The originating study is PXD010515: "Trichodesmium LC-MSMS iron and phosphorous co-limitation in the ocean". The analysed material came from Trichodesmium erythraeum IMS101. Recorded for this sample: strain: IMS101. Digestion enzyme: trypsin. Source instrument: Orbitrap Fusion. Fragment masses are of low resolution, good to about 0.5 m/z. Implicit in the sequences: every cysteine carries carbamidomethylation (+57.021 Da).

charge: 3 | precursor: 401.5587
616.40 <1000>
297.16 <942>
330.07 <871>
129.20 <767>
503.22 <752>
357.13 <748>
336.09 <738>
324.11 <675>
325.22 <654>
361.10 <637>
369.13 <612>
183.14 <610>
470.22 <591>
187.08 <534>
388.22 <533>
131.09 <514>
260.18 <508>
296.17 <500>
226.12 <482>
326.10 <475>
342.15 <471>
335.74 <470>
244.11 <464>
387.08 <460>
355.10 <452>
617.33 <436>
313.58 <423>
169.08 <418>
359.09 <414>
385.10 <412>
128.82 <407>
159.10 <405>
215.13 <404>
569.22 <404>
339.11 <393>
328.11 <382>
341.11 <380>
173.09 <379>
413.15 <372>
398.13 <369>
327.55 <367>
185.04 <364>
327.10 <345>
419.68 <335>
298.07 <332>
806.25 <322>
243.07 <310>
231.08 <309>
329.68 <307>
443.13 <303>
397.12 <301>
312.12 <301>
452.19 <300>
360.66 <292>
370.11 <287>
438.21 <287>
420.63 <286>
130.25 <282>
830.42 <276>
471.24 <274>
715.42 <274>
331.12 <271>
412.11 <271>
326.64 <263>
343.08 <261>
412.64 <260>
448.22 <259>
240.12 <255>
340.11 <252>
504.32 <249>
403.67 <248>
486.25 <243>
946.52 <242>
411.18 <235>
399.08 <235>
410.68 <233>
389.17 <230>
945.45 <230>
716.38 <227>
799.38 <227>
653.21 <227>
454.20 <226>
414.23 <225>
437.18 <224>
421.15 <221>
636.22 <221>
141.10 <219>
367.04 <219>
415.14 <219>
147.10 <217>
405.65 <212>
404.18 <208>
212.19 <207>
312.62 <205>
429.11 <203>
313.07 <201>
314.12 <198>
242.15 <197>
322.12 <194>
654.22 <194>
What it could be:
- GTVDDVLDKLK (confidence 99%)
Modifications: none
Monoisotopic mass: 1201.6554 Da
Intensity explained: 17%
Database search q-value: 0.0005
Observed mass: 1201.654 Da
Fragment assignments: y1 (147.10) | y2 (260.18) | y3 (388.22) | y4 (503.22) | y5 (616.40) | y6 (715.42) | y7 (830.42) | y8 (945.45) | b2 (159.10) | y2-H2O (242.15) | y4-NH3 (486.25) | b2-H2O (141.10) | b3-H2O (240.12) | a2 (131.09) | y4 isotope (504.32) | y5 isotope (617.33)